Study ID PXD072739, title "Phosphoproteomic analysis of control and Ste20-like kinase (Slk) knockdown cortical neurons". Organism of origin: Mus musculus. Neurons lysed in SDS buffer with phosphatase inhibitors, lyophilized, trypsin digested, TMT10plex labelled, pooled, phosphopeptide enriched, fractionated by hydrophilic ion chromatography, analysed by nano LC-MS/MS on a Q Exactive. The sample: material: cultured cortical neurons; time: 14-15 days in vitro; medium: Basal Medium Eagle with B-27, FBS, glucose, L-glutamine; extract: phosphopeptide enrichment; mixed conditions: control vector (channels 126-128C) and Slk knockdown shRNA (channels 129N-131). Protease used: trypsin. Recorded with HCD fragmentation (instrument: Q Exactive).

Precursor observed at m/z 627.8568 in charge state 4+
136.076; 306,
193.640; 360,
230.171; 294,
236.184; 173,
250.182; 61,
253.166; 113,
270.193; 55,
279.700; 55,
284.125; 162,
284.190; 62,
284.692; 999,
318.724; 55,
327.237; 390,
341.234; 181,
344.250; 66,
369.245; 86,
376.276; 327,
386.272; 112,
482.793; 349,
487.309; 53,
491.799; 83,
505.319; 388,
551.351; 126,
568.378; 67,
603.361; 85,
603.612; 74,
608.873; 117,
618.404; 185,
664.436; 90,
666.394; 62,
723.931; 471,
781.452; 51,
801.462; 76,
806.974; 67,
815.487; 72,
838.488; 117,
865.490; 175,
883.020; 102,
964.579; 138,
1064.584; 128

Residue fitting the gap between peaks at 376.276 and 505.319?
Observed difference: 129.043. Matching residue: glutamate (E). Residue mass: 129.043.

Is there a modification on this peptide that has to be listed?
Yes (a TMT 6/10/11-plex tag on the N-terminus, phosphorylation on S3 and a TMT 6/10/11-plex tag on K17).

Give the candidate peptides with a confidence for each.
(+229.16)-RLS(+79.97)LPADIRLPEGYLEK(+229.16) [confident, 99%]

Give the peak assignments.
y1 (376.276), y2 (505.319), y2++ (253.166), y3 (618.404), y5 (838.488), y7 (1064.584), y10++ (723.931), y13++ (865.490), b1 (386.272), b1++ (193.640), b2++ (250.182), y2-H2O (487.309), b3-H3PO4 (568.378), b3-H3PO4++ (284.692), b4-H3PO4++ (341.234), b7-H3PO4 (964.579), b7-H3PO4++ (482.793), b13-H3PO4++ (815.487), precursor-H3PO4++++ (603.361), internal IR (270.193), internal PAD (284.125), internal PADIRL (666.394), Y immonium (136.076), intact tag (230.171), precursor-H3PO4++++ iso1 (603.612)

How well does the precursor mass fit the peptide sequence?
m/z calculated: 627.8552. Resulting error: +2.5 ppm.

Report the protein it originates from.
Cyclin-dependent kinase 16 (Cdk16, Q04735), residues 117 to 133.

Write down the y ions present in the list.
y1, y2, y3, y5, y7, y10 and y13.

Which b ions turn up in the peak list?
b1 and b2.